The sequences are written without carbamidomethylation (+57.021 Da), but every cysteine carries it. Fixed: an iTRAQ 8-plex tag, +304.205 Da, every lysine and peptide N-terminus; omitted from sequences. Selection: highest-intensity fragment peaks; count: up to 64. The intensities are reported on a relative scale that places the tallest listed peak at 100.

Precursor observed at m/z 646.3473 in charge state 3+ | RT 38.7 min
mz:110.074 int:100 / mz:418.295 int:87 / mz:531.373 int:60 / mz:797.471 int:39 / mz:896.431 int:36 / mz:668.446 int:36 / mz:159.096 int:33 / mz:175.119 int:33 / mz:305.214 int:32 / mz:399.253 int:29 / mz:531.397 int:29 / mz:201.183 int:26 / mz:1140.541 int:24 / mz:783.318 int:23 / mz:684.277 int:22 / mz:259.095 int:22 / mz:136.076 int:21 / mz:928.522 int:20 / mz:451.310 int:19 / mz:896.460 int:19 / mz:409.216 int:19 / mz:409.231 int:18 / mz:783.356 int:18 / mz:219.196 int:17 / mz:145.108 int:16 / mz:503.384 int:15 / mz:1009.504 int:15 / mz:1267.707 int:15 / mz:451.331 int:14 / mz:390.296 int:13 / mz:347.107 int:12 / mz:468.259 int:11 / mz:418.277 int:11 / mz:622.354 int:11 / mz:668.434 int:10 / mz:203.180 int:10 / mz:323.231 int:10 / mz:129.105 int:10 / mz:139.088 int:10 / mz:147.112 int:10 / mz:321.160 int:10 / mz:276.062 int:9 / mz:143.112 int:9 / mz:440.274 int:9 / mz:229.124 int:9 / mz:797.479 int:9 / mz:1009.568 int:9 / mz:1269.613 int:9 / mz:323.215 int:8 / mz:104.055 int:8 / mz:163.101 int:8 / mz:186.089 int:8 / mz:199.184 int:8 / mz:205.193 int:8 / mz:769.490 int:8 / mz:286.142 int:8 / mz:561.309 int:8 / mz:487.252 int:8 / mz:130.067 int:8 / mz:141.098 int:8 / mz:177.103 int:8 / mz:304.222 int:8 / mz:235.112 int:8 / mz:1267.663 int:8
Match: LLHEMILVCDAYR, 99%
Mods: only the fixed ones; Formula: C79[13C]7H141N22[15N]O23S2; Calculated mass: 1936.0217 Da; Cleavages seen: 10 of 12; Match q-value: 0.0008; Taxon: Felis catus
Peak annotations:
104.06  Imm-M
110.07  Imm-H
136.08  Imm-Y
175.12  y1
276.06  int CD
305.21  whole tag
321.16  y2-NH3
390.30  a1
409.22  y3
418.30  b1
503.38  a2
531.37  b2
668.45  b3
684.28  y5
769.49  a4
783.36  y6
797.48  b4
896.43  y7
928.52  b5
1009.50  y8
1140.54  y9
1269.61  y10

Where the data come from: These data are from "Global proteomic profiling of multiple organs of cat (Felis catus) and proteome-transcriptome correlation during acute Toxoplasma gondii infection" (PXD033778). Biological source: Felis catus. Experimental condition: time: 7 days post-infection. Digested with trypsin. MS instrument: TripleTOF 5600.